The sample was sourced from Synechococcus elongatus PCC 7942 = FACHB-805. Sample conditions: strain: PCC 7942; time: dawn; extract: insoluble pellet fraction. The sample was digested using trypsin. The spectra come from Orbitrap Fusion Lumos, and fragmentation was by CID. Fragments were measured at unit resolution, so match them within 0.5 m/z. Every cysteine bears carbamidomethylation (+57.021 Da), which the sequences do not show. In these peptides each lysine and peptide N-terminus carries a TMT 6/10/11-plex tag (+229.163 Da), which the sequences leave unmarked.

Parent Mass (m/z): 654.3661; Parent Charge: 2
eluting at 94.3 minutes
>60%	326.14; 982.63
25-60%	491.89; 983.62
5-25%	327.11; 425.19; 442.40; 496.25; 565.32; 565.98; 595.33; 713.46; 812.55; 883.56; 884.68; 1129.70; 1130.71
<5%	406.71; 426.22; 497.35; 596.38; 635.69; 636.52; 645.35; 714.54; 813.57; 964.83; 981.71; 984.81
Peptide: VLDGVVAVFC (99%)
Mods: only the fixed ones; Formula: C57[13C]4H99N12[15N]O16S; Theoretical neutral mass: 1306.7158 Da; Error: +1.4 ppm; Bond coverage: 6 of 9; Protein's organism: Synechococcus elongatus; Peptide ends: one end was not made by the enzyme
Assignments: y2+ at 326.14 | y3+ at 425.19 | y3+ M+1 at 426.22 | b2+ at 442.40 | y4+ at 496.25 | y4+ M+1 at 497.35 | y5+ at 595.33 | b5+ at 713.46 | b5+ M+1 at 714.54 | b6+ at 812.55 | b6+ M+1 at 813.57 | b7+ at 883.56 | b7+ M+1 at 884.68 | b8+ at 982.63 | b8+ M+1 at 983.62 | b9+ at 1129.70 | b9+ M+1 at 1130.71